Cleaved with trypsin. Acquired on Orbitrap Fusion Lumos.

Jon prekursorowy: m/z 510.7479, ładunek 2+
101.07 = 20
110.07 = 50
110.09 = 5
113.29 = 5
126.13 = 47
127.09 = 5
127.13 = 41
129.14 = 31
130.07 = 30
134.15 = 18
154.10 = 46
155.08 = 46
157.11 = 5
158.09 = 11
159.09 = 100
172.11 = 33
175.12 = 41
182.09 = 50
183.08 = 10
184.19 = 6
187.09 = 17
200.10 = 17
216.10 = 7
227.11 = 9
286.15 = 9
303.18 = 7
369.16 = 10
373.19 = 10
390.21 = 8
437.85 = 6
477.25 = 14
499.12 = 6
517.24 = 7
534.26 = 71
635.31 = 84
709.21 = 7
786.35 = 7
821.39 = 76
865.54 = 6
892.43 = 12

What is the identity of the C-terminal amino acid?
Arginine (R)

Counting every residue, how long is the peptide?
Residue count: 9.

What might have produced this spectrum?
QAWTGSSQR (confidence 0.99)

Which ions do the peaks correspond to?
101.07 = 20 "a1"
110.07 = 50 "?"
110.09 = 5 "?"
113.29 = 5 "?"
126.13 = 47 "?"
127.09 = 5 "?"
127.13 = 41 "?"
129.14 = 31 "?"
130.07 = 30 "?"
134.15 = 18 "?"
154.10 = 46 "?"
155.08 = 46 "?"
157.11 = 5 "y1-H2O"
158.09 = 11 "y1-NH3"
159.09 = 100 "imm(W)"
172.11 = 33 "a2"
175.12 = 41 "y1"
182.09 = 50 "b2-H2O"
183.08 = 10 "b2-NH3"
184.19 = 6 "?"
187.09 = 17 "?"
200.10 = 17 "b2"
216.10 = 7 "int(SQ)"
227.11 = 9 "?"
286.15 = 9 "y2-NH3"
303.18 = 7 "y2"
369.16 = 10 "b3-NH3"
373.19 = 10 "y3-NH3"
390.21 = 8 "y3"
437.85 = 6 "?"
477.25 = 14 "y4"
499.12 = 6 "?"
517.24 = 7 "y5-NH3"
534.26 = 71 "y5"
635.31 = 84 "y6"
709.21 = 7 "?"
786.35 = 7 "?"
821.39 = 76 "y7"
865.54 = 6 "?"
892.43 = 12 "y8"

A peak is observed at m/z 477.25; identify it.
You are looking at y4 at m/z 477.25, which corresponds to the last 4 residues (SSQR), charge 1+.